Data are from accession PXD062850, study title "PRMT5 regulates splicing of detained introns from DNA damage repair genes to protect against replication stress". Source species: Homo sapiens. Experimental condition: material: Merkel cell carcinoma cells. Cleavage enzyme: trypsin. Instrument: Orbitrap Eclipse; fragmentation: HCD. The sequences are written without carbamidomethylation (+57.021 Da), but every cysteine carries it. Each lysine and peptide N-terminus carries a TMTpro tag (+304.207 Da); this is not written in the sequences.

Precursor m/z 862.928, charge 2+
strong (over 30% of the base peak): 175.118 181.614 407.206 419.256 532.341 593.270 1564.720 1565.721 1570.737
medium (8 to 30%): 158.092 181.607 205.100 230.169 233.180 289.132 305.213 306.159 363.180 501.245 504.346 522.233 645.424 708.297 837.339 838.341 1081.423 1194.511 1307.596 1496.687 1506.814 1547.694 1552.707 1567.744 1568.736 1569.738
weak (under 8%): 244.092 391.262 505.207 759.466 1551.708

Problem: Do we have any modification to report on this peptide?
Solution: None.

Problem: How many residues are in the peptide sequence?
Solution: Residues: 12.

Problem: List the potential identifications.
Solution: {"NIINEEDADTMR": 0.99}

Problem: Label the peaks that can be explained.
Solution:
158.092	y1-NH3
175.118	y1
244.092	internal-NE
289.132	y2-NH3
305.213	tag ion
306.159	y2
391.262	a1
407.206	y3
419.256	b1
504.346	a2
505.207	y4-NH3
522.233	y4
532.341	b2
593.270	y5
645.424	b3
708.297	y6
759.466	b4
837.339	y7
838.341	y7 isotope

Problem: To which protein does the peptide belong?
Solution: Remodeling and spacing factor 1 (RSF1, Q96T23), residues 139 to 150.